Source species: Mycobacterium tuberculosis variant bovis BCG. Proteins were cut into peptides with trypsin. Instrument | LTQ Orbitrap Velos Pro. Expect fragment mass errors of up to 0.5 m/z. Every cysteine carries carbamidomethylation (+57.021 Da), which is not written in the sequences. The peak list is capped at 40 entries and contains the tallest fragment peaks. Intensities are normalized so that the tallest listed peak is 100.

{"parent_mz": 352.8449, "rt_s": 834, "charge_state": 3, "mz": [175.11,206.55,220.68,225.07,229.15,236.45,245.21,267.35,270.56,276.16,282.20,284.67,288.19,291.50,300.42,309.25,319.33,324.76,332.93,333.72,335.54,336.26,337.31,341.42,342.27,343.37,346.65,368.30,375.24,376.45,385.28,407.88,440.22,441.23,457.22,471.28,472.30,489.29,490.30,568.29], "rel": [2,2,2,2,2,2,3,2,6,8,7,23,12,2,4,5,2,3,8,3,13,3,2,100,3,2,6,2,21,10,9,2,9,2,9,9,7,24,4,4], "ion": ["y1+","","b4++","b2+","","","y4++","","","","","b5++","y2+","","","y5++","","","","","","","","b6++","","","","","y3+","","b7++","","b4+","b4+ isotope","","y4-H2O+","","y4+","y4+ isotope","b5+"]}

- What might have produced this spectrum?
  {"SHSQQNSIR": "99%"}

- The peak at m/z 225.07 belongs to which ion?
  That's b2+ at m/z 225.07, in other words the first 2 residues (SH), charge 1+.

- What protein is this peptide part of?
  Beta lactamase like protein (DKC2_0435, A0A045J3G1), residues 220 to 228 (not unique: other genes encoding it, 6).

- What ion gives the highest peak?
  The identity of the m/z 341.42 peak is b6++: the first 6 residues (SHSQQN), charge 2+.